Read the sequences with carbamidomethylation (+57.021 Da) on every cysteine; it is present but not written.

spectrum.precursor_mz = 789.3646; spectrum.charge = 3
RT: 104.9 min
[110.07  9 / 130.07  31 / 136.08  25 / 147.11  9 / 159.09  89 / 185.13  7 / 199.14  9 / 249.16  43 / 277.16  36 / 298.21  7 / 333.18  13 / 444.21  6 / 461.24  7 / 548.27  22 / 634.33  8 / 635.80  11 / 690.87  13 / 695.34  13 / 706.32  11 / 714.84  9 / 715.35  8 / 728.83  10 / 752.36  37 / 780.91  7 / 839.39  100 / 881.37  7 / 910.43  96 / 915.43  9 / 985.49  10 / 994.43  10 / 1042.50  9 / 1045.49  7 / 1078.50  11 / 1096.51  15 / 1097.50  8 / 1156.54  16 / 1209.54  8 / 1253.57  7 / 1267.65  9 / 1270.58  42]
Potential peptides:
1. IYLSEHGGGAGNNWASGFSQGEK - 99%
Mass error: -0.2 ppm | Explained intensity: 78% | Cleavages seen: 13 of 22 | Precursor neutral mass: 2365.072 Da | Peptide ends: one end was not made by the enzyme
Interpreted peaks: y8 (839.39) | y9 (910.43) | immonium W (159.09) | a2 (249.16) | b13 (1270.58) | y7 (752.36) | b2 (277.16) | immonium Y (136.08) | y5 (548.27) | b12 (1156.54) | y10 (1096.51) | y3 (333.18) | y6 (695.34) | b13 2+ (635.80) | y10-H2O (1078.50) | b14 2+ (728.83) | b10 (985.49) | y1 (147.11) | b11 (1042.50) | immonium H (110.07) | y4 (461.24) | y4-NH3 (444.21)

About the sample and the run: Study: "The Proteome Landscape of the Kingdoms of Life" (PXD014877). Experimental condition: organism: Gallus gallus; fraction: high-pH fraction 7. The protease used was trypsin. These are HCD spectra acquired on Q Exactive.